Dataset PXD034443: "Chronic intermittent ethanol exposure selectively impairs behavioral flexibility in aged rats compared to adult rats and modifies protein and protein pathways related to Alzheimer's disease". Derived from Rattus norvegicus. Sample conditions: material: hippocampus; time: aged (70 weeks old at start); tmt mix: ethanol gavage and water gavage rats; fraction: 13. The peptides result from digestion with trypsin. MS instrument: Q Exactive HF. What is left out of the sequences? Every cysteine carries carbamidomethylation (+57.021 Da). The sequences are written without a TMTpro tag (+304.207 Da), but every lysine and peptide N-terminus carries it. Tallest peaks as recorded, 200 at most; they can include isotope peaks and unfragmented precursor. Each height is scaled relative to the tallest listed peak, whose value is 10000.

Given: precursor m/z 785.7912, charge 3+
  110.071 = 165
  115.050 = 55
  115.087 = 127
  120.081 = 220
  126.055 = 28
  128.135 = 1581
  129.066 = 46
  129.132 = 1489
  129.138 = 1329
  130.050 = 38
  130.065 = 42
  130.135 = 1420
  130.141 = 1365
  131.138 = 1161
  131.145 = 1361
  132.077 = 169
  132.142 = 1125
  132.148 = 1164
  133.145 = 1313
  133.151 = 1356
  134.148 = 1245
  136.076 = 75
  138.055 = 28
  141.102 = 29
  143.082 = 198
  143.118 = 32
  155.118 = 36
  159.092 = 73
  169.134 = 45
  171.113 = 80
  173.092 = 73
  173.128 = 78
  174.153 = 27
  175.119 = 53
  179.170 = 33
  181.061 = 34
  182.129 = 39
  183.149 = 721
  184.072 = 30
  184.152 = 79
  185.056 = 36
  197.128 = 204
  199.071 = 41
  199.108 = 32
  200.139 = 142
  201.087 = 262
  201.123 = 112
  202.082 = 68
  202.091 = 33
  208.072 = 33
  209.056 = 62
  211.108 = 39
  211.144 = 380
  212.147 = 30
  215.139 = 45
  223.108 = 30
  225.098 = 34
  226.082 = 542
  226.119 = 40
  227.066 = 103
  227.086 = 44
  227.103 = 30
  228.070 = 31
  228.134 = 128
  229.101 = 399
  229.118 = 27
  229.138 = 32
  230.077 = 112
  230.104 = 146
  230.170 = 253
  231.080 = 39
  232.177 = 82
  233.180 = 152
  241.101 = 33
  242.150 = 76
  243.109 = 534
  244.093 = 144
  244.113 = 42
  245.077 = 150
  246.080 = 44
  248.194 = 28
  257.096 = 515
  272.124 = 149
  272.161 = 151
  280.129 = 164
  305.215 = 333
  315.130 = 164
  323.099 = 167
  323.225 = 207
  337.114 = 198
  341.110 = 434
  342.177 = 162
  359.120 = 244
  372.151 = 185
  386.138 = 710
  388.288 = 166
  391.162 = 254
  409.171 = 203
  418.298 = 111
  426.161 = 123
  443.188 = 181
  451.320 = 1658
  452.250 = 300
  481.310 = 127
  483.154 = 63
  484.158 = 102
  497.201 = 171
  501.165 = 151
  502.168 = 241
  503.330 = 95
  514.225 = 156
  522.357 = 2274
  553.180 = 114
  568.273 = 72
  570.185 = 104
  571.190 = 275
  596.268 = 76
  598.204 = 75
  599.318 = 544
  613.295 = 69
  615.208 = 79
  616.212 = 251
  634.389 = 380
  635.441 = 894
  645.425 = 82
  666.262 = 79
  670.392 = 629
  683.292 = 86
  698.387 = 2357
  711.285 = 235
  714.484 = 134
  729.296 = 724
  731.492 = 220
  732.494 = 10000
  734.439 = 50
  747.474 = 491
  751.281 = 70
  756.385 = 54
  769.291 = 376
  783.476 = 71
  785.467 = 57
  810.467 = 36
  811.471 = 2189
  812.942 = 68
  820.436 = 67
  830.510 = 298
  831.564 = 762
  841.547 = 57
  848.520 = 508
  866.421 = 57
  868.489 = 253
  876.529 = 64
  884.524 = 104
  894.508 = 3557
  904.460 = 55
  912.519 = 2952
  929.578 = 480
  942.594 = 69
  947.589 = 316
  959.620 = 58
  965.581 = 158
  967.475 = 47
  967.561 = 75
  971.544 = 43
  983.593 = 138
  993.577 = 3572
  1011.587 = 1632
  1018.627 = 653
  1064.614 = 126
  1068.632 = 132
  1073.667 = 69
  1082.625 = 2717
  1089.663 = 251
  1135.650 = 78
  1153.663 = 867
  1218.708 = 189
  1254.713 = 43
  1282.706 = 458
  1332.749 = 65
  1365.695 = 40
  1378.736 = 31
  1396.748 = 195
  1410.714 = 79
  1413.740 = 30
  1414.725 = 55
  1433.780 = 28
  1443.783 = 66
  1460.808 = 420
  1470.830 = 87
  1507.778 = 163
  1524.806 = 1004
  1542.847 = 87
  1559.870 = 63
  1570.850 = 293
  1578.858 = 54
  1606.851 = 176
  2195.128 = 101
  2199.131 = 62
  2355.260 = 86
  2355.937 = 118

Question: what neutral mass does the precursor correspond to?
With 1.00728 as the proton mass, (m/z − 1.00728) × 3 = 2354.352 Da.

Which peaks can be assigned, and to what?
115.09 → AA-CO internal
120.08 → Imm-F
128.14 → reporter
129.13 → reporter
129.14 → reporter
130.14 → reporter
130.14 → reporter
131.14 → reporter
131.15 → reporter
132.14 → reporter
132.15 → reporter
133.15 → reporter
133.15 → reporter
134.15 → reporter
143.08 → AA internal
143.12 → VA-CO internal
169.13 → VP-CO internal
171.11 → VA internal
173.09 → AE-CO internal
173.13 → TV-CO internal
183.15 → PL-CO internal
184.15 → PL-CO internal M+1
197.13 → VP internal
200.14 → QV-CO internal
201.09 → AE internal
201.12 → TV internal
202.09 → AE internal M+1
211.14 → PL internal
212.15 → PL internal M+1
215.14 → LT internal
226.08 → EN-H2O internal
227.09 → EN-H2O internal M+1
228.13 → QV internal
229.14 → QV internal M+1
242.15 → VAA internal
243.11 → NQ internal
244.09 → EN internal
244.11 → NQ internal M+1
272.12 → AAE internal
272.16 → TVA internal
305.22 → tag ion
315.13 → AEN internal
342.18 → NQV internal
372.15 → ENQ internal
443.19 → AENQ internal
451.32 → y(1)
452.25 → b(1)
522.36 → y(2)
599.32 → b(2)
634.39 → b(3)-CH4SO
635.44 → y(3)
670.39 → a(3)
698.39 → b(3)
714.48 → y(4)-H2O
732.49 → y(4)
747.47 → b(4)-CH4SO
783.48 → a(4)
811.47 → b(4)
831.56 → y(5)
848.52 → b(5)-CH4SO
884.52 → a(5)
894.51 → b(5)-H2O
912.52 → b(5)
942.59 → y(6)-NH3
947.59 → b(6)-CH4SO
959.62 → y(6)
983.59 → a(6)
993.58 → b(6)-H2O
1011.59 → b(6)
1018.63 → b(7)-CH4SO
1064.61 → b(7)-H2O
1073.67 → y(7)
1082.63 → b(7)
1089.66 → b(8)-CH4SO
1135.65 → b(8)-H2O
1153.66 → b(8)
1218.71 → b(9)-CH4SO
1254.71 → a(9)
1282.71 → b(9)
1332.75 → b(10)-CH4SO
1378.74 → b(10)-H2O
1396.75 → b(10)
1460.81 → b(11)-CH4SO
1507.78 → b(11)-NH3
1524.81 → b(11)
1559.87 → b(12)-CH4SO
1606.85 → b(12)-NH3

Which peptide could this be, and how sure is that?
M(+15.99)FVLTVAAENQVPLAK
Estimated confidence: 0.99
Alternatives: none in contention

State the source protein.
Cadherin-2 (Cdh2, Q9Z1Y3), residues 457 to 472.

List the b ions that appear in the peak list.
b1, b2, b3, b4, b5, b6, b7, b8, b9, b10 and b11.